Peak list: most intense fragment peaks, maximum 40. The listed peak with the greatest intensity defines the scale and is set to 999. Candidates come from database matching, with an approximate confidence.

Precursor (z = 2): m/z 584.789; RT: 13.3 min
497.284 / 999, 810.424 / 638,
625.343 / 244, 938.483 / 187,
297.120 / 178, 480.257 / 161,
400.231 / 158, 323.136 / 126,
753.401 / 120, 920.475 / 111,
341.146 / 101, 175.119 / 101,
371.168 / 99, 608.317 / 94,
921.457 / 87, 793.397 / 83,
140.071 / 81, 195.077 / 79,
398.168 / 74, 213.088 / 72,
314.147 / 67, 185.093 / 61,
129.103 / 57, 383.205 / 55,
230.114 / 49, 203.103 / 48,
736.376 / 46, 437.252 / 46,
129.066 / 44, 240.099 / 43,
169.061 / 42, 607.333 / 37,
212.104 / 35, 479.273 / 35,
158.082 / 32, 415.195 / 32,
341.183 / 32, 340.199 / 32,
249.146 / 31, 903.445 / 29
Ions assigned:
  175.119 y1 +R
  400.231 y3 +PQ
  497.284 y4 +P
  625.343 y5 +Q
  753.401 y6 +Q
  810.424 y7 +G
  938.483 y8 +Q
  383.205 y3-NH3
  479.273 y4-H2O
  480.257 y4-NH3
  608.317 y5-NH3
  736.376 y6-NH3
  793.397 y7-NH3
  921.457 y8-NH3
  213.088 b2-H2O
  341.146 b3-H2O
  398.168 b4-H2O
  203.103 a2
  212.104 TQ-H2O internal
  230.114 TQ internal
  314.147 QGQ internal
  415.195 TQGQ internal
Candidate: ETQGQQPPQR (prob. 0.99)
Modifications: none
Calculated mass: 1167.5632 Da
Backbone bonds with an ion: 7 of 9
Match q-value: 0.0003
From protein: Y-box-binding protein 1 (YBX1, P67809)
Precursor neutral mass: 1167.563 Da
Order not shown by the fragments: E1-T2, P8-Q9

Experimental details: The sample derives from Homo sapiens. The sample: material: lung tumor tissue; clinical group: non-small cell lung carcinoma; extract: MHC class I immunoprecipitation (W6/32), eluted peptides. No digest: the peptides were measured without adding a protease. The data come from orbitrap.